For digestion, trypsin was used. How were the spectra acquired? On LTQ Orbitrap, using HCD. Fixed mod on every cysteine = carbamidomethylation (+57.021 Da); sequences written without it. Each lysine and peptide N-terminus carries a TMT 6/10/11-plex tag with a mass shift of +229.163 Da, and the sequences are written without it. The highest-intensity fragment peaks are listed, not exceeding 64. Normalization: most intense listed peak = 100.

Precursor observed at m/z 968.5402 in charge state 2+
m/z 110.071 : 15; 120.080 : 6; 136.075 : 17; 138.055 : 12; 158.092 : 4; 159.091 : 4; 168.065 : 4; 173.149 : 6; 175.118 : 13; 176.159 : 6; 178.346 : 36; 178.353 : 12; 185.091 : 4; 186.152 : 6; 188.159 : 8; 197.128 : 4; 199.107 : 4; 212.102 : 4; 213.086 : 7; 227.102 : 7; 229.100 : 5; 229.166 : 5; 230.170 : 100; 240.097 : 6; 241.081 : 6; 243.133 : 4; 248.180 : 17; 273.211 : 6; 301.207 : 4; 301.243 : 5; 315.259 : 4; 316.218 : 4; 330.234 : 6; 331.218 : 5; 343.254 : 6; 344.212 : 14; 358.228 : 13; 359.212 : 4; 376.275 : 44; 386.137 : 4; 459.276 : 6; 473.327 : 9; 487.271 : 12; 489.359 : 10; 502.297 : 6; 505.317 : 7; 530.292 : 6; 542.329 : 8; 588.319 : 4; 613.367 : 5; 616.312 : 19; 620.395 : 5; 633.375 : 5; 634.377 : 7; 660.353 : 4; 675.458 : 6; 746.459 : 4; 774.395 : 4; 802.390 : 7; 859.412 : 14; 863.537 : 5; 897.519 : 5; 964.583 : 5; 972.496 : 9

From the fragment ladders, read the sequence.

The precursor at m/z 968.5402 with charge 2+ has a neutral mass of 1935.066 Da.

y ions read from the C-terminal end; the starting point is water plus a proton (19.018):
y1 376.275: +357.257 = K(+229.16)
y2 489.359: +113.084 = L/I
y? 675.458: +186.099 = a gap (could be W, or S + V, in either order)
y? 863.537: +188.079 = a gap (could be G + M, or S + T, in either order)
y? 964.583: +101.046 = T
From the end of the y ladder to the whole peptide (MH+): 971.49 = a stretch of undetermined residues

Stepping through the b ions from the N-terminus, beginning from a proton (1.007):
b1 358.228: +357.221 = Q with the terminal +229.16
b2 487.271: +129.043 = E
b3 616.312: +129.041 = E
b4 802.390: +186.078 = W
b5 859.412: +57.022 = G
b6 972.496: +113.084 = L/I

Combined: QEEWGLT<gap 188.079><gap 186.099>LK. These steps give only the mass of each gap. Read L as L or I.

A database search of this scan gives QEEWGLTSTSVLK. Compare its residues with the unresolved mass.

ST weighs 188.080, for the gap of 188.079.
SV weighs 186.100, for the gap of 186.099.
Whole peptide: calculated 1935.072 Da, measured 1935.066.

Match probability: 0.99
Fragment matches:
  159.091 Imm-W
  230.170 tag ion
  330.234 a1
  358.228 b1
  376.275 y1
  459.276 a2
  487.271 b2
  489.359 y2
  588.319 a3
  616.312 b3
  675.458 y4
  774.395 a4
  802.390 b4
  859.412 b5
  863.537 y6
  964.583 y7
  972.496 b6